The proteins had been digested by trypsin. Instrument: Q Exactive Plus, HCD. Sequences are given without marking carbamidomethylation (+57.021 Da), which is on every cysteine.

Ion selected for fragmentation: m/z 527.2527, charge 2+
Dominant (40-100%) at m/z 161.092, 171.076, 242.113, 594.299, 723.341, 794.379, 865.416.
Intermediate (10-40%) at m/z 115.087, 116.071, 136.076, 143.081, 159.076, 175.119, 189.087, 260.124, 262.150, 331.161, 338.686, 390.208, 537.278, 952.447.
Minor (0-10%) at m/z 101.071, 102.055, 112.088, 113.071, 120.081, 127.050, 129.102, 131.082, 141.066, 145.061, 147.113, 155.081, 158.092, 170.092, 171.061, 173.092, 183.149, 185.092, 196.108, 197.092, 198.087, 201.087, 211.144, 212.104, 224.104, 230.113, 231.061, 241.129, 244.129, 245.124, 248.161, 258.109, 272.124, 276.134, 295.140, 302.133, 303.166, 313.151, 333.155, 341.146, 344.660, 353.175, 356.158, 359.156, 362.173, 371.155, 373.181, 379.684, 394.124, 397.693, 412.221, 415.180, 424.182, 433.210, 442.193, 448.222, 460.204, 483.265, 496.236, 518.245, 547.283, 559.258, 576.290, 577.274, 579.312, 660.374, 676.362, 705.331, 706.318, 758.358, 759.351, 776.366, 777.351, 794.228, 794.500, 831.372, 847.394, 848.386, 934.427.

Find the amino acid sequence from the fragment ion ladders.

The precursor, m/z 527.2527 with charge state 2+, has neutral mass 1052.491 Da.

y ladder from the C-terminus, baseline water + proton = 19.018:
y1 175.119: +156.101 = R
y2 262.150: +87.031 = S
y3 390.208: +128.058 = Q
y4 537.278: +147.070 = F
y5 594.299: +57.021 = G
y6 723.341: +129.042 = E
y7 794.379: +71.038 = A
y8 865.416: +71.037 = A
y9 952.447: +87.031 = S
Intact peptide (MH+) less the final y ion: 101.05 = T

b ladder from the N-terminus, baseline proton = 1.007:
b2 189.087: +188.080 = a gap that could be G + M, or S + T
b3 260.124: +71.037 = A
b4 331.161: +71.037 = A
b5 460.204: +129.043 = E

Peptide match TSAAEGFQSR; calc. mass 1052.489 Da.

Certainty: very high, 99%
Peaks accounted for:
y1: 175.12
y2: 262.15
y3: 390.21
y4: 537.28
y5: 594.30
y6: 723.34
y6++: 362.17
y7: 794.38
y7++: 397.69
y8: 865.42
y8++: 433.21
y9: 952.45
b2: 189.09
b3: 260.12
b4: 331.16
b5: 460.20
y1-NH3: 158.09
y2-NH3: 245.12
y3-NH3: 373.18
y5-H2O: 576.29
y5-NH3: 577.27
y6-H2O: 705.33
y6-NH3: 706.32
y7-H2O: 776.37
y7-NH3: 777.35
y8-NH3: 848.39
b2-H2O: 171.08
b3-H2O: 242.11
b4-H2O: 313.15
b5-H2O: 442.19
a2: 161.09
a4: 303.17
precursor-H2O++: 518.25
internal AA-CO: 115.09
internal SA-CO: 131.08
internal SA-H2O: 141.07
internal AA: 143.08
internal SA: 159.08
internal AE-CO: 173.09
internal AE: 201.09
internal SAA-H2O: 212.10
internal SAA: 230.11
internal AEG: 258.11
internal AAE: 272.12
internal FQ: 276.13
internal GFQ: 333.16
internal SAAE: 359.16
Imm-Q: 101.07
Imm-E: 102.06
Imm-R-NH3: 112.09
Imm-F: 120.08